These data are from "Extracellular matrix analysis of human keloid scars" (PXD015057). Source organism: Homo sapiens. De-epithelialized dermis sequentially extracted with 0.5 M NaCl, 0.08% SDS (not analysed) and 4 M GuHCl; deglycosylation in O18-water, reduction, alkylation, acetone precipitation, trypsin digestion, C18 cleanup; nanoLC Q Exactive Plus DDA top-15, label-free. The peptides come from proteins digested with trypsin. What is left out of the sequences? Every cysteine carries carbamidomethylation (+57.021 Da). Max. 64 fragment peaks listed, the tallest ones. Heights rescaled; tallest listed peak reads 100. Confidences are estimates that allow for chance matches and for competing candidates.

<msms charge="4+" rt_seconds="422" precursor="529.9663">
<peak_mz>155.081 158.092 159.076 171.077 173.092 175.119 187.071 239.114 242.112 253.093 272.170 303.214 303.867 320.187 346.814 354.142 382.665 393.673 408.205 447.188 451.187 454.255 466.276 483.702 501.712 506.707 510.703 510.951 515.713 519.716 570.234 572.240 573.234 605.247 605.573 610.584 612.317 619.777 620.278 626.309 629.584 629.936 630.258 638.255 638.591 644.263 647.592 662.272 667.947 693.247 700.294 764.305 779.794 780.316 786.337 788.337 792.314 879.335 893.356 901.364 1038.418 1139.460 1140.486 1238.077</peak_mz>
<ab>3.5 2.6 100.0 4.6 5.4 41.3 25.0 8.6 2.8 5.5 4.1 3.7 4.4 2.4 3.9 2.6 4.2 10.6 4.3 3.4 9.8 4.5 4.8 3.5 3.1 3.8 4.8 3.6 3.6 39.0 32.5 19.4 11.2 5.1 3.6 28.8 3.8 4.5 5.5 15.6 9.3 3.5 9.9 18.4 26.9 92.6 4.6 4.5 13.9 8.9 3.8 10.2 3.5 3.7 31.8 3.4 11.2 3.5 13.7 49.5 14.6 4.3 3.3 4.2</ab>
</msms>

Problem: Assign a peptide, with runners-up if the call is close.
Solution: DATDRCCVTHDCCYKR [99%]

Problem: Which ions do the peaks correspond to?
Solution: 155.081: int AT-H2O; 158.092: y1-NH3; 159.076: a2; 173.092: int AT; 175.119: y1; 187.071: b2; 239.114: int TH; 253.093: int HD; 303.214: y2; 346.814: y7+++; 354.142: int THD; 393.673: y5++; 451.187: y6++; 466.276: y3; 510.703: y7-H2O++; 519.716: y7++; 570.234: y8++; 572.240: y12+++; 610.584: y13+++; 619.777: y9++; 620.278: y9++ 13C; 626.309: y4; 644.263: y14+++; 667.947: y15+++; 779.794: y11++; 786.337: y5; 901.364: y6; 1038.418: y7; 1139.460: y8

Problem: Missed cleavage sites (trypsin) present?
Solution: 2 found, after R5 and K15.

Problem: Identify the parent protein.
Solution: Phospholipase A2, membrane associated (PLA2G2A, P14555), residues 58 to 73.

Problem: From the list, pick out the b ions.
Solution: b2.

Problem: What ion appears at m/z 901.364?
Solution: m/z: 901.364 | Ion: y6 | Description: the last 6 residues (DCCYKR), charge 1+